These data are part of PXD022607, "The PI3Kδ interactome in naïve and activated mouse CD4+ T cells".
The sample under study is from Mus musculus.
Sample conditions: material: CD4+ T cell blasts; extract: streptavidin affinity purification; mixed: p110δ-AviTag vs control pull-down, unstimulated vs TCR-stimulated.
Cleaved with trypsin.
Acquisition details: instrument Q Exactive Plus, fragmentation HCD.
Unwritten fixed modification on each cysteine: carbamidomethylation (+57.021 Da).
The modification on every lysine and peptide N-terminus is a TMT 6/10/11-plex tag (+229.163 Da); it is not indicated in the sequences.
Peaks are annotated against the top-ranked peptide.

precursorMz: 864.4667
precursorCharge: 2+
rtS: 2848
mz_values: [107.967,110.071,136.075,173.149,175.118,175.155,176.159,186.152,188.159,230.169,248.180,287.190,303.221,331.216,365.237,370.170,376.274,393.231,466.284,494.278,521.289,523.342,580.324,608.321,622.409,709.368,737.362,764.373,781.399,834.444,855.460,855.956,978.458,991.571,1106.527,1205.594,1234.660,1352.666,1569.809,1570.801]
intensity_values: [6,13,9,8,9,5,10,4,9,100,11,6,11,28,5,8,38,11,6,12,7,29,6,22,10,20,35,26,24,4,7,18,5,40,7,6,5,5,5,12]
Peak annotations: imm(Y) (136.075), cleaved tag (230.169), a1 (303.221), b1 (331.216), internal-PGSQ (370.170), y1 (376.274), a2 (466.284), b2 (494.278), y2 (523.342), a3 (580.324), b3 (608.321), y3 (622.409), a4 (709.368), b4 (737.362), p-18^2+ (855.460), p-17^2+ (855.956), y7 (991.571), b8 (1106.527), b9 (1205.594), y9 (1234.660), b10 (1352.666)
Proposed peptides:
* TYNEPGSQVFK	99%
Modified residues: only the fixed ones
Theoretical neutral mass: 1726.9296 Da
Bond coverage: 7 of 10
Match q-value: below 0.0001
Measured neutral mass: 1726.919 Da